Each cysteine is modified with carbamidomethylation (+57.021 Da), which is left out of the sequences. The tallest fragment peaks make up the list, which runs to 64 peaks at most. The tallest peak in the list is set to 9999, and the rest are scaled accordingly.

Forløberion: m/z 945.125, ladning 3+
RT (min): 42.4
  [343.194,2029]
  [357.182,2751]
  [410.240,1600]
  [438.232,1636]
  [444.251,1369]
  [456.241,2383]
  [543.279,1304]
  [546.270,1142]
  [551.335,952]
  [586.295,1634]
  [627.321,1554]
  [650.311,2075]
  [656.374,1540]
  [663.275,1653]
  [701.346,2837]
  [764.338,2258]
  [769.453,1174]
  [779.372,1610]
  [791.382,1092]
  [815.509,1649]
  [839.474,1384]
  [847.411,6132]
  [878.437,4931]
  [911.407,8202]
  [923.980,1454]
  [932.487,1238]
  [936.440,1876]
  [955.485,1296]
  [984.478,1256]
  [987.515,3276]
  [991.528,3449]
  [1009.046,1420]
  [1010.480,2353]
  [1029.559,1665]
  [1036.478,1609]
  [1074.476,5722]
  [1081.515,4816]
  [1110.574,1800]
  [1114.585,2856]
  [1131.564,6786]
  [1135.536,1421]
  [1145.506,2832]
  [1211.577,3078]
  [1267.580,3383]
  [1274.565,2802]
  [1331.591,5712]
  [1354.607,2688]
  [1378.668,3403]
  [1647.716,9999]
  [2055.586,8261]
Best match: ENIVIGNVALYGATSGEAYFNGM(ox)AAER
Estimated confidence: 0.90
Modified residues: oxidation on M23 | Calculated monoisotopic mass: 2832.3389 Da | Explained intensity: 47% | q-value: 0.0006 | Stretches of unproven order: E1-I3, I5-V8, A9-Y11, G12-S15, N21-R27
Labelled peaks:
  357.182 b3
  438.232 b4-H2O
  456.241 b4
  586.295 y6-CH4SO
  764.338 y7
  839.474 b8
  847.411 y8-CH4SO
  911.407 y8
  1010.480 y9-CH4SO
  1074.476 y9
  1081.515 y10-CH4SO
  1145.506 y10
  1267.580 y12-CH4SO
  1274.565 y11
  1331.591 y12
  1354.607 y13-CH4SO
  1647.716 y16

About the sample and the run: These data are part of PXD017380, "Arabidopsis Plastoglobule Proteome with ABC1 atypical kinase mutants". The biological source of the sample is Arabidopsis thaliana. Sample details: strain: Col-0; time: 2.5 weeks growth; medium: soil, 16 hour photoperiod. The protease here was trypsin. Mass spectrometer: Q Exactive.